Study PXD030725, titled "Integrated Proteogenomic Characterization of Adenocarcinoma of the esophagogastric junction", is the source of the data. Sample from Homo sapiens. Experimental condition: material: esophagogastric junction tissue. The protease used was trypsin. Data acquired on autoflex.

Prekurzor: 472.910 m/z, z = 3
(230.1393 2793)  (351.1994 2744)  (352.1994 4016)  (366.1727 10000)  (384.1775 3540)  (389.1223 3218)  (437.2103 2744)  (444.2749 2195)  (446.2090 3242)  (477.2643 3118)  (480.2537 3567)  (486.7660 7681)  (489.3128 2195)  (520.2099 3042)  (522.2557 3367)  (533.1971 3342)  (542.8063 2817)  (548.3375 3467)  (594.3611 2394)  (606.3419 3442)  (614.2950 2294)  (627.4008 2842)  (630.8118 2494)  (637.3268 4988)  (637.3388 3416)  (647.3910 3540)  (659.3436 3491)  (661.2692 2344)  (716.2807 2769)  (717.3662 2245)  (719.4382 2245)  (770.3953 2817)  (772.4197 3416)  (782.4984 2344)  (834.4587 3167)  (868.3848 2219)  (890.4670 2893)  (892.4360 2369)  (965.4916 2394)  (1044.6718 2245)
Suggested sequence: TC[+57.0215]AIHDLGVVFGK, 98%
Molecular formula: C63H101N17O18S | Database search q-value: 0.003 | Protein match: Tensin-1 (TNS1, Q9HBL0) | Measured neutral mass: 1415.708 Da | Order not shown by the fragments: T1-A3, L7-G8, F11-K13
Peak identities: 351.1994 y3, 446.2090 b4, 477.2643 y9-18(2+), 542.8063 y10(2+), 719.4382 y7, 834.4587 y8, 868.3848 b8